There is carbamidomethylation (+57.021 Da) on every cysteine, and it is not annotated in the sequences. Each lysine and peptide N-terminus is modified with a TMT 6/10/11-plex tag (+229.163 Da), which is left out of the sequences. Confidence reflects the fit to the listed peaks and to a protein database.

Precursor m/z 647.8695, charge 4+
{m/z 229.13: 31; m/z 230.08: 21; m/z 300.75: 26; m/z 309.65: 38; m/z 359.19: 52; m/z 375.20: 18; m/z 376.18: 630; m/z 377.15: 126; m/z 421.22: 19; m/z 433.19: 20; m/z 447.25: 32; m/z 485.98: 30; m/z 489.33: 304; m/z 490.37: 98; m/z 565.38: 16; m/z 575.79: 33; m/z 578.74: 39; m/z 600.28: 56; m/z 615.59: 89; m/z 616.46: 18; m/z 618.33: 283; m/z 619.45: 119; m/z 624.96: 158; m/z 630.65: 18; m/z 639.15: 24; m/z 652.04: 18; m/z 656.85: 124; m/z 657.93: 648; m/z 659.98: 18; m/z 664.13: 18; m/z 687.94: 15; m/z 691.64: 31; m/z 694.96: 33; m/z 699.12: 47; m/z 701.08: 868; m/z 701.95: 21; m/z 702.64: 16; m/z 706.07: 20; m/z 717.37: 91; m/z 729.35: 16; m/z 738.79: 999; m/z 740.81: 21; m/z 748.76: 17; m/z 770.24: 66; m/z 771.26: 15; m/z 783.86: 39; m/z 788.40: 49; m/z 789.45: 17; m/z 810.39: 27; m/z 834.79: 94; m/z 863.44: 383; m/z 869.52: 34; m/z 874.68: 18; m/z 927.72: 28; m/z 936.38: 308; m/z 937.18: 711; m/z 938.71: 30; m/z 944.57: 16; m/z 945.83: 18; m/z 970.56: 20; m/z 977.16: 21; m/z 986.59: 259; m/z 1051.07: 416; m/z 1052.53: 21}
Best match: LGSLVAAEWRPEEGFVELK - confident, 99%
Mods: only the fixed ones; Mass error: +2.8 ppm; Explained intensity: 34%; Backbone bonds with an ion: 9 of 18; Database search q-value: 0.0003; Protein match: tRNA-splicing endonuclease subunit Sen54 (TSEN54, Q7Z6J9); Position in protein: 74-92; Organism: Homo sapiens; Order taken from the database: L1-E8, P11-E13
Peaks accounted for: 376.18 (y1); 489.33 (y2); 618.33 (y3); 309.65 (y3^2); 717.37 (y4); 810.39 (y11^2); 578.74 (b9^2); 656.85 (b10^2); 834.79 (b13^2); 863.44 (b14^2); 936.38 (b15^2); 377.15 (y1 M+1); 490.37 (y2 M+1); 619.45 (y3 M+1)

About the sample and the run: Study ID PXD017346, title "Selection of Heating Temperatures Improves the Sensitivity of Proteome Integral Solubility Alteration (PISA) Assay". The sample originates from Homo sapiens. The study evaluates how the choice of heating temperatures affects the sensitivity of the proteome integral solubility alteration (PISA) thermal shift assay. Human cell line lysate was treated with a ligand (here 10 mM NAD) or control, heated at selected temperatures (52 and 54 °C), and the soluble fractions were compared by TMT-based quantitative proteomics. The sample: material: cell line lysate. Digest: trypsin. Acquisition details: instrument Orbitrap Fusion, fragmentation CID. Fragment m/z values are accurate only to about 0.5.